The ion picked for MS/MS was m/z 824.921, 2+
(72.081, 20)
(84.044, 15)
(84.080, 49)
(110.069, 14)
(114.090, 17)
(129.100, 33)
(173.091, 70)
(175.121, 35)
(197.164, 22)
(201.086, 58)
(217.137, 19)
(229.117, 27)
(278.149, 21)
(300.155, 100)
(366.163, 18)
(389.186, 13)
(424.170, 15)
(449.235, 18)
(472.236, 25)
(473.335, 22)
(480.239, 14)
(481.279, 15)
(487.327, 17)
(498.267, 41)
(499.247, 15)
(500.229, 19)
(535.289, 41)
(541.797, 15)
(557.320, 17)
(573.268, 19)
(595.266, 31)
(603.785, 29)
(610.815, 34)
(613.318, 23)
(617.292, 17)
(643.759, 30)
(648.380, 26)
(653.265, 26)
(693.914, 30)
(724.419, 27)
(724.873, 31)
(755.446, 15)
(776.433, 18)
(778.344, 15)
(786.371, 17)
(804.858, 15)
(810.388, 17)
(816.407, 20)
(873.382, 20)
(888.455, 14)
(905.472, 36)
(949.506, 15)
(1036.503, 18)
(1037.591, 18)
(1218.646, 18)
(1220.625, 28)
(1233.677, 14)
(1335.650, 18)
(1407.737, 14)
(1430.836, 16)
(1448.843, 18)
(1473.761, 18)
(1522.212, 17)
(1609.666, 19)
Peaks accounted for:
m/z 278.149: y2
m/z 535.289: y4
m/z 648.380: y5
m/z 776.433: y6
m/z 905.472: y7
m/z 1036.503: y8
m/z 1220.625: y10
m/z 610.815: y10^2
m/z 724.873: y12^2
m/z 201.086: b2
m/z 300.155: b3
m/z 500.229: b5
m/z 613.318: b6
m/z 873.382: b8
m/z 129.100: y1-H2O
m/z 389.186: y3-H2O
m/z 888.455: y7-NH3
m/z 173.091: a2
m/z 472.236: a5
m/z 816.407: precursor-NH3^2
m/z 72.081: imm V
m/z 84.044: imm E-H2O
m/z 84.080: imm K-NH3
Possible sequences:
1. AEVEAIMEQLKEMK [probable, 90%]
Elemental formula: C70H121N17O24S2; Monoisotopic mass: 1647.8212 Da; Cleavages seen: 10 of 13; Observed mass: 1647.827 Da; Order not shown by the fragments: A1-E2, K11-E12, M13-K14

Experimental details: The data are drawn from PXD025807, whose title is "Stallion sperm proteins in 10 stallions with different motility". The sample under study is from Equus caballus. Sample conditions: material: spermatozoa; method: reversed-phase UHPLC, positive ESI, Q-TOF, auto MS/MS, label-free. Digestion was done with trypsin. Fragmentation type: CID.